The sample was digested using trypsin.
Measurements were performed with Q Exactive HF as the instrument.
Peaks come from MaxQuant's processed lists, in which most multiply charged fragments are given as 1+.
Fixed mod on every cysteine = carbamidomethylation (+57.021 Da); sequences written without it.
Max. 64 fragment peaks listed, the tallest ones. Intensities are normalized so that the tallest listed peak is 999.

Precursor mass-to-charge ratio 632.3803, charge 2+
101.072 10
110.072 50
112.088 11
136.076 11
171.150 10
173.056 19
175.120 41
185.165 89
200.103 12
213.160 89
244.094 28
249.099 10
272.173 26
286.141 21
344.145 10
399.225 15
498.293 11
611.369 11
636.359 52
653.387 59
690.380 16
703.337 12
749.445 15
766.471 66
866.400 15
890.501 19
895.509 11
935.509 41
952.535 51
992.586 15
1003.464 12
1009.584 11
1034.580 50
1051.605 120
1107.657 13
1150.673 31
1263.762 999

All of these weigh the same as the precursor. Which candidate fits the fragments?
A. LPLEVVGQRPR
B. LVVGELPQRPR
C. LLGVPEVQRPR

The answer is LVVGELPQRPR, option B. Matched b and y fragment ions: 4 for A, 11 for B and 4 for C.

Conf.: confident
Peak labels:
1263.762: prec
1051.605: y9
213.160: b2
185.165: a2
766.471: y6
653.387: y5
636.359: y5-NH3
952.535: y8
1034.580: y9-NH3
935.509: y8-NH3
175.120: y1
1150.673: y10
272.173: y2
286.141: int VGE
992.586: b9
399.225: int VGEL
749.445: y6-NH3
895.509: y7
112.088: immonium R-NH3
498.293: b5
101.072: immonium Q